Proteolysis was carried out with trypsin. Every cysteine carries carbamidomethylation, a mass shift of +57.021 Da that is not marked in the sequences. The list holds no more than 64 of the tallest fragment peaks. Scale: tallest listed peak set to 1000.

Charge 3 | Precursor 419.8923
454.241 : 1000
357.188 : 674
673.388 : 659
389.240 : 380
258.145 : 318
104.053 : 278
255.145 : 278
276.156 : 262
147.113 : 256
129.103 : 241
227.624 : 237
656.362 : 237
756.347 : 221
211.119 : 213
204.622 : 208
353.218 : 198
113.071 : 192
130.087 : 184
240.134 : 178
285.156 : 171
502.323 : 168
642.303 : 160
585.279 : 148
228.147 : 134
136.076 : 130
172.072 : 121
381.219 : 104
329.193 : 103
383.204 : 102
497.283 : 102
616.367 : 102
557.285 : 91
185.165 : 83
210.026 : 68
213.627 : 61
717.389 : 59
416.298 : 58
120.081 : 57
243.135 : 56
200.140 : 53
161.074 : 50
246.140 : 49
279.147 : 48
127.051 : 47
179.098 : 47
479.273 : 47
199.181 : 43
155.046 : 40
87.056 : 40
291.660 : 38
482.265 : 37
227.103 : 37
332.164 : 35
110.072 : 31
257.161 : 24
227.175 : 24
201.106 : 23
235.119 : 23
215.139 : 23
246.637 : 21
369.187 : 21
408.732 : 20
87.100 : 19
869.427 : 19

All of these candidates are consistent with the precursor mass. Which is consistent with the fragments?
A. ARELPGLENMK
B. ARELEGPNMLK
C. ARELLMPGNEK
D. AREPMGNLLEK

Choose D, AREPMGNLLEK.

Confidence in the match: 99%
What each peak is: Imm-N = 87.056, Imm-M = 104.053, y1-H2O = 129.103, y1-NH3 = 130.087, y1 = 147.113, internal GN = 172.072, b3 2+ = 179.098, internal LL-CO = 199.181, b2-NH3 = 211.119, internal LE-CO = 215.139, internal EP = 227.103, internal LL = 227.175, b4 2+ = 227.624, b2 = 228.147, internal LE = 243.135, y2-H2O = 258.145, y2 = 276.156, internal GNL = 285.156, a3 = 329.193, b3 = 357.188, internal REP = 383.204, y3 = 389.240, b4 = 454.241, y4 = 502.323, a5 = 557.285, b5 = 585.279, y5 = 616.367, b6 = 642.303, y6-NH3 = 656.362, y6 = 673.388, b7 = 756.347, b8 = 869.427